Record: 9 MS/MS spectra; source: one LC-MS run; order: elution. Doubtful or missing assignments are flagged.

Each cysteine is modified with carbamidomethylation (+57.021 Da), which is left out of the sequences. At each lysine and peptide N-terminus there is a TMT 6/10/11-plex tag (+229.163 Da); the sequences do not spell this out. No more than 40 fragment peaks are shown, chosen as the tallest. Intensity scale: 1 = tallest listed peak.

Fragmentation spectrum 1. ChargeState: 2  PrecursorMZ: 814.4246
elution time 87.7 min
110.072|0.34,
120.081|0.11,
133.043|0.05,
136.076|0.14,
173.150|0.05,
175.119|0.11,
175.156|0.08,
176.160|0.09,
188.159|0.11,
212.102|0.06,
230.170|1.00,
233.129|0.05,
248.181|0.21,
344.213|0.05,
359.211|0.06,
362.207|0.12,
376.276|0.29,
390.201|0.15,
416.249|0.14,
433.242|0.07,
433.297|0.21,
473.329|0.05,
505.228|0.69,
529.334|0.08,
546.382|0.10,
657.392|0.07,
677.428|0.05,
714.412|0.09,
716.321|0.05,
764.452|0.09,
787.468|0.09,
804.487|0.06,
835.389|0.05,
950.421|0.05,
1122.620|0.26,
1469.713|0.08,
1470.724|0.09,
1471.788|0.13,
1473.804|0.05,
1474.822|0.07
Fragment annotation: {"376.276": "y(1)+ +K", "433.297": "y(2)+ +G", "546.382": "y(3)+ +L", "677.428": "y(4)+ +M", "764.452": "y(5)+ +S", "1122.620": "y(8)+ +PNF", "390.201": "b(1)+ +C", "505.228": "b(2)+ +D", "716.321": "b(4)+ +PN", "950.421": "b(6)+ +FS", "362.207": "a(1)+", "120.081": "immonium F", "133.043": "immonium C(cam)", "230.170": "tag ion"}
Top hit: CDPNFSMLGK isolated at M+1 (99%)
Explained intensity: 57%
Taxon: Canis lupus
Residues the ladder does not order: P3-N4

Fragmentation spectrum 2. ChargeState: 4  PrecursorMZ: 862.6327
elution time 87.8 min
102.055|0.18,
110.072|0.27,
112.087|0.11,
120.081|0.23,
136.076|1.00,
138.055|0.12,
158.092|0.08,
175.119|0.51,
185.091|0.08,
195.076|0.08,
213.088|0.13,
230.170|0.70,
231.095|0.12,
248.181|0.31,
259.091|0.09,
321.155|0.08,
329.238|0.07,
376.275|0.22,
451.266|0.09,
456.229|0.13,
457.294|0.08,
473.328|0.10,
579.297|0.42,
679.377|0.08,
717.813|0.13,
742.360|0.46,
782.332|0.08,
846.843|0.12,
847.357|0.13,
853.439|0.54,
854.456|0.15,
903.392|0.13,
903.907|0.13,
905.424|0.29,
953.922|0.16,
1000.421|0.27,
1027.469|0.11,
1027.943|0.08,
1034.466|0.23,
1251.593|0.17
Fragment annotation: {"175.119": "y(1)+ +R", "456.229": "y(4)+ +SGH", "1000.421": "y(9)+", "717.813": "y(12)++ +YRD", "782.332": "y(13)++ +E", "953.922": "y(16)++ +TIE", "579.297": "b(3)+ +AYD", "742.360": "b(4)+ +Y", "905.424": "b(5)+ +Y", "1034.466": "b(6)+ +E", "158.092": "y(1)-NH3+", "185.091": "internal DP-CO", "213.088": "internal DP", "231.095": "internal ET", "259.091": "internal EE", "102.055": "immonium E", "110.072": "immonium H", "112.087": "immonium R-NH3", "120.081": "immonium F", "136.076": "immonium Y", "230.170": "tag ion"}
Top hit: AYDYYETEEFTIEEYRDPCSAESGHR isolated at M+1 (99%)
Explained intensity: 67%
Taxon: Canis lupus
Residues the ladder does not order: A1-D3, T7-F10, T11-E13, Y15-D17, P18-E22, S23-H25

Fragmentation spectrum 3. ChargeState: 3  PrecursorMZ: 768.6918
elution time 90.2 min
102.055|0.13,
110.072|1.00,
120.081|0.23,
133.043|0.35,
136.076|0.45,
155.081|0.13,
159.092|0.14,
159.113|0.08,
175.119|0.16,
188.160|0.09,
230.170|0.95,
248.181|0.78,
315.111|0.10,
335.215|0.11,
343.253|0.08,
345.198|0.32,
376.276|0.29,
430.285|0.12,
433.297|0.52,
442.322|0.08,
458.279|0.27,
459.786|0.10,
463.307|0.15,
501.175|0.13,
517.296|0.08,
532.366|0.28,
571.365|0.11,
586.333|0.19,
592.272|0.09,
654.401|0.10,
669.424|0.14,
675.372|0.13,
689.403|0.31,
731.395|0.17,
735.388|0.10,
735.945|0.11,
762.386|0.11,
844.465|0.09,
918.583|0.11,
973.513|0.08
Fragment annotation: {"175.119": "y(1)+ +R", "343.253": "b(1)+ +L", "442.322": "b(2)+ +V", "571.365": "b(3)+ +E", "731.395": "b(4)+ +C", "973.513": "b(6)+ +LE", "762.386": "y(7)-CH4SO+", "102.055": "immonium E", "133.043": "immonium C(cam)", "136.076": "immonium Y", "230.170": "tag ion"}
Top hit: LVECLEGSCAEGLGM(+15.99)NYR isolated at M+1 (55%); alternatively LVECLEGSCAEGLGM(+15.99)N(+0.98)YR (20%); alternatively something unlisted (25%)
The 1 Da shift has two readings: isotope or deamidation.

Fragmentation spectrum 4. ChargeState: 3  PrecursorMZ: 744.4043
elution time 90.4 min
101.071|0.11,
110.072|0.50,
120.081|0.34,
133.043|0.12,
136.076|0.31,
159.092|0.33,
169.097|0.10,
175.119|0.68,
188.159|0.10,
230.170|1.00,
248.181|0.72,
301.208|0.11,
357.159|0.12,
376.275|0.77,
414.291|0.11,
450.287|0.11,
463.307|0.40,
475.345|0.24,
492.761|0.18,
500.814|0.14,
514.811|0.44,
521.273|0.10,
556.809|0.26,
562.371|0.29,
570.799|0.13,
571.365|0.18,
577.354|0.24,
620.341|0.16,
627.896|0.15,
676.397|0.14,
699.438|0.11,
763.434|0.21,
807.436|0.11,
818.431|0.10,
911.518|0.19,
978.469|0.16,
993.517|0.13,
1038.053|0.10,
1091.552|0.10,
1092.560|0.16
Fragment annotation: {"376.275": "y(1)+ +K", "463.307": "y(2)+ +S", "562.371": "y(3)+ +V", "699.438": "y(4)+ +H", "911.518": "y(6)+ +PD", "301.208": "b(1)+ +A", "414.291": "b(2)+ +L", "577.354": "b(3)+ +Y", "763.434": "b(4)+ +W", "1092.560": "b(7)+ +VDD", "818.431": "y(12)-H2O++", "101.071": "immonium Q", "110.072": "immonium H", "136.076": "immonium Y", "159.092": "immonium W", "230.170": "tag ion"}
Top hit: ALYWVDDQVPDHVSK isolated at M+1 (99%)
Explained intensity: 50%
Residues the ladder does not order: V5-D7, Q8-V9, P10-D11

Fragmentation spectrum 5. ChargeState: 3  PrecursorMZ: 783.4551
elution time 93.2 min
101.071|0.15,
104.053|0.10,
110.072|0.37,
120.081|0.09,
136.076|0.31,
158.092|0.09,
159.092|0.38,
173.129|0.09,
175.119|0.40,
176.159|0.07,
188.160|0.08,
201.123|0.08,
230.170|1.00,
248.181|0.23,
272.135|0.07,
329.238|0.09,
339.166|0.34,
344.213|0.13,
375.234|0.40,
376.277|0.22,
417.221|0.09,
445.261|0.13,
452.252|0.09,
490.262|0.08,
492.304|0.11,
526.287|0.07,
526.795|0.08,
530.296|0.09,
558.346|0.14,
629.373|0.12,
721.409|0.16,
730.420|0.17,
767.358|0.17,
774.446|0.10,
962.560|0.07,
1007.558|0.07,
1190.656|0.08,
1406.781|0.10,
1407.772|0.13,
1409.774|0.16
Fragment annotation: {"376.277": "y(1)+ +K", "1409.774": "y(10)+", "526.287": "b(7)++", "101.071": "immonium Q", "110.072": "immonium H", "230.170": "tag ion"}
Top hit: THIQNIDIQHLADQLK isolated at M+3 (35%); alternatively something unlisted (65%)

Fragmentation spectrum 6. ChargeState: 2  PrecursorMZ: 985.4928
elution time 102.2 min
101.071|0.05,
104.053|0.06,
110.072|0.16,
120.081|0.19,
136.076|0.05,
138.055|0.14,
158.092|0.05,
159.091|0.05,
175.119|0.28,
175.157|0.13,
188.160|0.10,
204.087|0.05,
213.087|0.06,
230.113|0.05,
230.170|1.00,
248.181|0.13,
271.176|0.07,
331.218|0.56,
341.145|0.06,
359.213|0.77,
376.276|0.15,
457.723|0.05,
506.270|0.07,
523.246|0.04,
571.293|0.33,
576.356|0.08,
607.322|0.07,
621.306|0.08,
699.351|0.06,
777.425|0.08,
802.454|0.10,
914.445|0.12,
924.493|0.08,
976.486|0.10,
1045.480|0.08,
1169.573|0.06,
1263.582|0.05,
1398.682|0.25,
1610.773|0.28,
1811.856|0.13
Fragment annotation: {"175.119": "y(1)+ +R", "506.270": "y(4)+ +SML", "607.322": "y(5)+ +T", "777.425": "y(7)+ +AV", "924.493": "y(8)+ +F", "1169.573": "y(10)+ +NM", "1398.682": "y(12)+ +QT", "1610.773": "y(14)+ +PD", "359.213": "b(1)+ +E", "571.293": "b(3)+ +PD", "699.351": "b(4)+ +Q", "914.445": "b(6)+ +TN", "1045.480": "b(7)+ +M", "1263.582": "b(9)+ +FA", "158.092": "y(1)-NH3+", "271.176": "y(2)-NH3+", "331.218": "a(1)+", "976.486": "parent-NH3++", "213.087": "internal PD", "230.113": "internal QT", "341.145": "internal PDQ", "101.071": "immonium Q", "104.053": "immonium M", "120.081": "immonium F", "230.170": "tag ion"}
Top hit: EPDQTNMFAVTSMLR isolated at M+1 (99%)
Explained intensity: 77%
Residues the ladder does not order: P2-D3, S12-L14

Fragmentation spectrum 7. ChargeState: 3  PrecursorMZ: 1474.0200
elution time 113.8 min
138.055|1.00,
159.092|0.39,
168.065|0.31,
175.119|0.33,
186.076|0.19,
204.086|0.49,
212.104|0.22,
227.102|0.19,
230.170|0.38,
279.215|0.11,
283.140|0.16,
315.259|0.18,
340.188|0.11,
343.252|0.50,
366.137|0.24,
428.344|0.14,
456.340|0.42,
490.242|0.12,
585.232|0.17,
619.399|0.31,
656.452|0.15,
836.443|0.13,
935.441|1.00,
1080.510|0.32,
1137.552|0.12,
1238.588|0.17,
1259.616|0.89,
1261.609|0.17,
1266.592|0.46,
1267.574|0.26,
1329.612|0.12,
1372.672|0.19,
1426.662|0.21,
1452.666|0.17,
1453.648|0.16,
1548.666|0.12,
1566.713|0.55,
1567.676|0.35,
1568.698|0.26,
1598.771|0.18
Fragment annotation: {"175.119": "y(1)+ +R", "490.242": "y(3)+ +WE", "935.441": "y(7)+", "1259.616": "y(10)+ +PNI", "1598.771": "y(13)+ +PEL", "343.252": "b(1)+ +L", "456.340": "b(2)+ +I", "619.399": "b(3)+ +Y", "836.443": "b(5)+ +CG", "1080.510": "b(7)+ +ED", "1137.552": "b(8)+ +G", "1266.592": "b(9)+ +E", "1452.666": "b(10)+ +W", "1566.713": "b(11)+ +N", "315.259": "a(1)+", "428.344": "a(2)+", "1238.588": "a(9)+", "212.104": "internal NP", "227.102": "internal PE", "283.140": "internal PNA", "340.188": "internal PEL", "585.232": "internal PPTCE", "159.092": "immonium W", "230.170": "tag ion"}
Top hit: LIYCGEDGEWNPPPPTCELNSCPELPNIPNAYWER isolated at M+3 (75%); alternatively LIYCGEDGEWNPPPPTCELN(+0.98)SCPELPNIPNAYWER isolated at M+2 (15%)
The 1 Da shift has two readings: isotope or deamidation.

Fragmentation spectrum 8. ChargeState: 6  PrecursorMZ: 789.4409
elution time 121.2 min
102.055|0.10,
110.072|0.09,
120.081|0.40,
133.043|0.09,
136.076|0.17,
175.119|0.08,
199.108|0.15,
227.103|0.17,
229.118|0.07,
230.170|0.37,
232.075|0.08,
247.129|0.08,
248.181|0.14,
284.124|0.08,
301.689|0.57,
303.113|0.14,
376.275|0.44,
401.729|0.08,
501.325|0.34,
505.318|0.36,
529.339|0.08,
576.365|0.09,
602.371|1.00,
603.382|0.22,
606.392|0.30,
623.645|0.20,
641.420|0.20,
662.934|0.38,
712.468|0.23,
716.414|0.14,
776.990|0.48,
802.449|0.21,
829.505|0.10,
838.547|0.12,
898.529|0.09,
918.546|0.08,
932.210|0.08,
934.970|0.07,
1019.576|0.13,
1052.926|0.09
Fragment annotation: {"376.275": "y(1)+ +K", "505.318": "y(2)+ +E", "602.371": "y(3)+ +P", "301.689": "y(3)++", "501.325": "b(5)++", "606.392": "b(7)++ +PL", "662.934": "b(8)++ +L", "712.468": "b(9)++ +V", "776.990": "b(10)++ +E", "918.546": "b(13)++ +PEG", "898.529": "b(18)+++", "932.210": "b(19)+++ +T", "1052.926": "b(22)+++ +FNT", "199.108": "internal EP-CO", "227.103": "internal EP", "229.118": "internal VE", "232.075": "internal CA", "284.124": "internal PEG", "303.113": "internal CAA", "102.055": "immonium E", "120.081": "immonium F", "133.043": "immonium C(cam)", "230.170": "tag ion"}
Top hit: DTVVKPLLVEPEGIEKEETFNTLLCAAETDVPEK isolated at M+1 (85%); alternatively something unlisted (15%)
Explained intensity: 73%
Taxon: Canis lupus
Residues the ladder does not order: D1-K5, P6-L7, P11-G13, I14-E18, F20-T22, L23-V31

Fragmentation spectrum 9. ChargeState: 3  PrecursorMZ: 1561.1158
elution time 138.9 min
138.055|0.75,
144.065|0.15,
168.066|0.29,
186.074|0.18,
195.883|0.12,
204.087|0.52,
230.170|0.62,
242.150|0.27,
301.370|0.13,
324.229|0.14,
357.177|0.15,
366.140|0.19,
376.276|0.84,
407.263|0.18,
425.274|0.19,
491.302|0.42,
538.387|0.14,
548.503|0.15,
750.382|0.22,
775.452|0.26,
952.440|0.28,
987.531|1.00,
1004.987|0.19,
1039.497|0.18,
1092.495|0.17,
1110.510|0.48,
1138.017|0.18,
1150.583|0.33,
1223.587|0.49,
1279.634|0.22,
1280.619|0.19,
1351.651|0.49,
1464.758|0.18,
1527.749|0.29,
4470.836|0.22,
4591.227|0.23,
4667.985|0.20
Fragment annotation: {"376.276": "y(1)+ +K", "491.302": "y(2)+ +D", "775.452": "y(5)+ +NAV", "987.531": "y(7)+ +PD", "1150.583": "y(8)+ +Y", "1279.634": "y(9)+ +E", "1527.749": "y(11)+ +TF", "750.382": "b(4)+", "952.440": "b(6)+ +SD", "1110.510": "b(8)+ +SA", "1223.587": "b(9)+ +L", "1351.651": "b(10)+ +Q", "1464.758": "b(11)+ +L", "1092.495": "b(8)-H2O+", "242.150": "internal LQ", "324.229": "internal PLL", "357.177": "internal LQD", "425.274": "internal PLLT", "230.170": "tag ion"}
Top hit: IYEDSDSALQLQDFYQEVANPLLTAVTFEYPDNAVDK isolated at M+1 (55%); alternatively IYEDSDSALQLQDFYQEVAN(+0.98)PLLTAVTFEYPDNAVDK (25%); alternatively something unlisted (20%)
The 1 Da shift has two readings: isotope or deamidation.
Taxon: Canis lupus

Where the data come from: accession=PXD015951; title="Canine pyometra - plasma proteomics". The sample material stems from Canis lupus familiaris. Conditions of this sample: material: blood plasma. Digestion was done with trypsin. Mass spectrometer used: Q Exactive Plus.